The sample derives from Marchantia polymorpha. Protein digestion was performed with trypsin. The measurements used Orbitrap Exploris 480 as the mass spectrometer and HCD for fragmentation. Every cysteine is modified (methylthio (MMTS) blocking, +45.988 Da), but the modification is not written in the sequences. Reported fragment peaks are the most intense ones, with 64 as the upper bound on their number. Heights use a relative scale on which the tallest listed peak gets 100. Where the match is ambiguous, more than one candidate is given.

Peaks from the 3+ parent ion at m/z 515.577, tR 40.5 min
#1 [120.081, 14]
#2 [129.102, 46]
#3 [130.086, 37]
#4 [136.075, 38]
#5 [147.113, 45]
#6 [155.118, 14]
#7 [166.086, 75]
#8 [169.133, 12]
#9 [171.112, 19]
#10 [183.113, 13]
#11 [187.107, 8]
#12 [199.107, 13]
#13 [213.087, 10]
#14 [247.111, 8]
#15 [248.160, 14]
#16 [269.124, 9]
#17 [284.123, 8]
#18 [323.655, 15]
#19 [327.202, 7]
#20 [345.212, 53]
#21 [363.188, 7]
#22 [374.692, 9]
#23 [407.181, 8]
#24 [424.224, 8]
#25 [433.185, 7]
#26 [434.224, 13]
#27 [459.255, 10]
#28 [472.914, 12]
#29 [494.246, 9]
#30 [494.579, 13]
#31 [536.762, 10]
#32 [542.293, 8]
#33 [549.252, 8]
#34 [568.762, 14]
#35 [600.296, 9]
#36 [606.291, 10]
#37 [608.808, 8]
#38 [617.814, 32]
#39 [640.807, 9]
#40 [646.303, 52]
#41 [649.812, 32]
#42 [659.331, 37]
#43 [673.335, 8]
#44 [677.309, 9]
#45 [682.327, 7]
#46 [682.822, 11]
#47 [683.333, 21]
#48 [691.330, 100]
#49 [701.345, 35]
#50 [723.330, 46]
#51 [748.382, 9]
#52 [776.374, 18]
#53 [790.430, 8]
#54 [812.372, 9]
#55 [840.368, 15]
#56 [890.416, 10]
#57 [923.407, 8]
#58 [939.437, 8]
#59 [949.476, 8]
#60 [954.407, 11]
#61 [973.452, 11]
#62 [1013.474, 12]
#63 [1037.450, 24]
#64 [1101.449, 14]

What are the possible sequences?
1. VM[+15.9949]ERPFYM[+15.9949]NPTK	0.99

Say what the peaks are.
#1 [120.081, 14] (imm(F))
#2 [129.102, 46] (y1-18)
#3 [130.086, 37] (y1-17)
#4 [136.075, 38] (imm(Y))
#5 [147.113, 45] (y1)
#6 [155.118, 14] (?)
#7 [166.086, 75] (?)
#8 [169.133, 12] (?)
#9 [171.112, 19] (?)
#10 [183.113, 13] (b2-64)
#11 [187.107, 8] (?)
#12 [199.107, 13] (?)
#13 [213.087, 10] (?)
#14 [247.111, 8] (b2)
#15 [248.160, 14] (y2)
#16 [269.124, 9] (?)
#17 [284.123, 8] (?)
#18 [323.655, 15] (?)
#19 [327.202, 7] (y3-18)
#20 [345.212, 53] (y3)
#21 [363.188, 7] (?)
#22 [374.692, 9] (?)
#23 [407.181, 8] (?)
#24 [424.224, 8] (?)
#25 [433.185, 7] (internal-M[+15.9949]ER)
#26 [434.224, 13] (?)
#27 [459.255, 10] (y4)
#28 [472.914, 12] (?)
#29 [494.246, 9] (parent-64^3+)
#30 [494.579, 13] (parent-64^3+ M+1)
#31 [536.762, 10] (?)
#32 [542.293, 8] (y5-64)
#33 [549.252, 8] (?)
#34 [568.762, 14] (?)
#35 [600.296, 9] (?)
#36 [606.291, 10] (y5)
#37 [608.808, 8] (?)
#38 [617.814, 32] (y10-64^2+)
#39 [640.807, 9] (y10-18^2+)
#40 [646.303, 52] (?)
#41 [649.812, 32] (y10^2+)
#42 [659.331, 37] (?)
#43 [673.335, 8] (?)
#44 [677.309, 9] (?)
#45 [682.327, 7] (?)
#46 [682.822, 11] (?)
#47 [683.333, 21] (?)
#48 [691.330, 100] (y11-64^2+)
#49 [701.345, 35] (?)
#50 [723.330, 46] (y11^2+)
#51 [748.382, 9] (a6)
#52 [776.374, 18] (b6)
#53 [790.430, 8] (?)
#54 [812.372, 9] (?)
#55 [840.368, 15] (?)
#56 [890.416, 10] (?)
#57 [923.407, 8] (?)
#58 [939.437, 8] (b7)
#59 [949.476, 8] (y8-64)
#60 [954.407, 11] (?)
#61 [973.452, 11] (?)
#62 [1013.474, 12] (y8)
#63 [1037.450, 24] (?)
#64 [1101.449, 14] (?)
Likely co-fragmented peptide: KLDAGDTPVPDASEK/3 at m/z 514.92, with y3 363.188, y4 434.224, y5 549.252, b6 600.296, y6 646.303, b7 701.345